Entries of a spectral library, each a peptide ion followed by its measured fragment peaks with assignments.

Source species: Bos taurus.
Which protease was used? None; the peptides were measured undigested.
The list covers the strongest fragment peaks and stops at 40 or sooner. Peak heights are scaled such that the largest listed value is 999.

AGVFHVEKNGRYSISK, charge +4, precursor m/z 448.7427
110.071   58 imm H,
120.080   139 imm F,
122.081   28,
129.065   27 b2,
129.102   306 y1-H2O,
130.086   47 y1-NH3,
136.075   43 imm Y,
147.112   56 y1,
169.132   28,
219.148   29,
234.144   75 y2,
237.133   36 HV internal,
257.138   33 FH-CO internal,
285.134   80 FH internal,
328.210   275,
346.220   39,
358.174   271,
384.201   45 VFH internal,
441.222   28 GVFH internal,
522.612   35,
573.404   28,
591.314   112 y10^2,
609.326   28,
629.787   30,
636.328   31,
782.914   49 y13^2,
783.339   31,
783.409   98,
787.901   29,
860.085   29,
1052.580   103 y9,
1280.690   431 y11,
1417.744   920 y12,
1451.639   29,
1487.773   77,
1564.816   580 y13,
1663.886   96 y14,
1703.895   88,
1720.904   999 y15,
1776.909   33
Confidence: 99%

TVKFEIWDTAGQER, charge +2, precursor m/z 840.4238
126.054   27,
129.102   146,
138.055   55,
168.065   33,
173.128   41 a2,
186.075   17,
201.122   14 b2,
204.086   84,
329.216   16 b3,
336.252   13,
366.138   16,
476.286   51 b4,
489.240   17 y4,
518.296   24 KFEI internal,
540.050   15,
605.328   52 b5,
620.161   15,
661.325   69 y6,
678.339   16,
683.757   13,
718.411   40 b6,
776.353   72 y7,
904.495   18 b7,
962.429   262 y8,
984.027   21,
1019.510   13 b8,
1052.547   14,
1075.512   143 y9,
1090.558   15,
1155.594   15,
1204.556   196 y10,
1268.635   15,
1351.623   314 y11,
1479.715   491 y12,
1578.787   28 y13,
1661.816   41,
1679.832   999 p,
1686.899   14,
2169.105   86,
2307.182   45
Confidence: 99%